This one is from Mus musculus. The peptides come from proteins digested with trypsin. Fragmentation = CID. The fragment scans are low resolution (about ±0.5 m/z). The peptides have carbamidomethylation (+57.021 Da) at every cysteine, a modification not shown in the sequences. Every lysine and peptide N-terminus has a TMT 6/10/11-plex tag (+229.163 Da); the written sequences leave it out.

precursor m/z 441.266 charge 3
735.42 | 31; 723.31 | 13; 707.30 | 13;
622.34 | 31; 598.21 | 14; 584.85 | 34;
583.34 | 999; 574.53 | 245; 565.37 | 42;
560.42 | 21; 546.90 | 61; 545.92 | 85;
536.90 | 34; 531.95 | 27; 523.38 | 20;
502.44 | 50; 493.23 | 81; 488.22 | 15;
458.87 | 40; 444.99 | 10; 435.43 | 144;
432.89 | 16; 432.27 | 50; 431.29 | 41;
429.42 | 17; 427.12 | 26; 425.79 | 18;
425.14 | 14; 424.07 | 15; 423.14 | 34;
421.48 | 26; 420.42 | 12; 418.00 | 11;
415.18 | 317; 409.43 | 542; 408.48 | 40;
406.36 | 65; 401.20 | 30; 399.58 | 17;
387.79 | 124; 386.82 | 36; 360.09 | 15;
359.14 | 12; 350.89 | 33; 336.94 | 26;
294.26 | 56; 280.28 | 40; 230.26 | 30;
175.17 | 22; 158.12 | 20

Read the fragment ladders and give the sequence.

Converting the precursor at m/z 441.266 (3+) to neutral mass gives 1320.776 Da.

y series, C-terminal residue first, counted from water plus a proton (19.018):
y1 175.17: +156.15 = R
y(n) 406.36: +231.19 = a gap consistent with A + C(+57.02)
y(n) 493.23: +86.87 = S
y(n) 622.34: +129.11 = E
y(n) 735.42: +113.08 = L/I
How far from the last y ion to MH+? 586.36 = K(+229.16) with the terminal +229.16

Putting the steps together: KLES(231.19 Da)R. This is not a full sequence. Any L could be I.

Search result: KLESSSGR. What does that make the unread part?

- SSG: calculated 231.086, observed 231.19
The whole peptide comes to 1320.777 Da, against 1320.776 measured.

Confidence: 99%
Annotated peaks: 175.17 -> y1; 406.36 -> y4; 493.23 -> y5; 622.34 -> y6; 735.42 -> y7; 415.18 -> b3++; 458.87 -> b4++; 502.44 -> b5++; 545.92 -> b6++; 574.53 -> b7++; 158.12 -> y1-NH3; 435.43 -> prec-H2O+++